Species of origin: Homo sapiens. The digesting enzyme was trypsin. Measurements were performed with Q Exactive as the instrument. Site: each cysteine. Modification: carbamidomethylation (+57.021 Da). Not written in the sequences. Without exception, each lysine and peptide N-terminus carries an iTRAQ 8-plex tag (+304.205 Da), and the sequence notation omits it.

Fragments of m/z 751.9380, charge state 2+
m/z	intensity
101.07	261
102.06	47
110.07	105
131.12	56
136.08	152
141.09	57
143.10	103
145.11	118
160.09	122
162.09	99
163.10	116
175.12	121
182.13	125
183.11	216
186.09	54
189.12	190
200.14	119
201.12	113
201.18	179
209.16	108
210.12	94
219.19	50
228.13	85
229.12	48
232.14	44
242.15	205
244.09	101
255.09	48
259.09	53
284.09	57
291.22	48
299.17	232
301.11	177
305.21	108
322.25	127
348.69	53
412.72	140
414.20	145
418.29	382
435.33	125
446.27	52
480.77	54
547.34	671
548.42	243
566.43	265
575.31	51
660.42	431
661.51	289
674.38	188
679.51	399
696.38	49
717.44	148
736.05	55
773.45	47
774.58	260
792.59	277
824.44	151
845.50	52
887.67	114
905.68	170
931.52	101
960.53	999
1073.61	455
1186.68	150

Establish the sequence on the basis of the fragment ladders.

Converting the precursor at m/z 751.9380 (2+) to neutral mass gives 1501.861 Da.

For the b series, read from the N-terminus and start from a proton (1.007):
b1 418.29: +417.28 = L/I with the terminal +304.21
b2 547.34: +129.05 = E
b3 660.42: +113.08 = L/I
b4 717.44: +57.02 = G
b5 845.50: +128.06 = Q
b6 960.53: +115.03 = D
b7 1073.61: +113.08 = L/I
b8 1186.68: +113.07 = L/I
From: last b ion; to: whole peptide (MH+ - H2O); difference: 298.18 = a gap (residues unknown)

Together the steps give LELGQDLL[gap 298.18], with each open stretch written as its mass. Mass does not tell L from I, so L stands for either.

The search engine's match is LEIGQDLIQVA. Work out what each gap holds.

- QVA: calculated 298.164, observed 298.18
Whole peptide: calculated 1501.866 Da, measured 1501.861.

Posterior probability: 0.99
Annotation: b6 (960.53); b2 (547.34); b7 (1073.61); b3 (660.42); b1 (418.29); imm. Q (101.07); y3-H2O (299.17); y2 (189.12); int. GQD (301.11); b8 (1186.68); b4 (717.44); int. IGQD (414.20); whole tag (305.21); b5 (845.50); imm. E (102.06)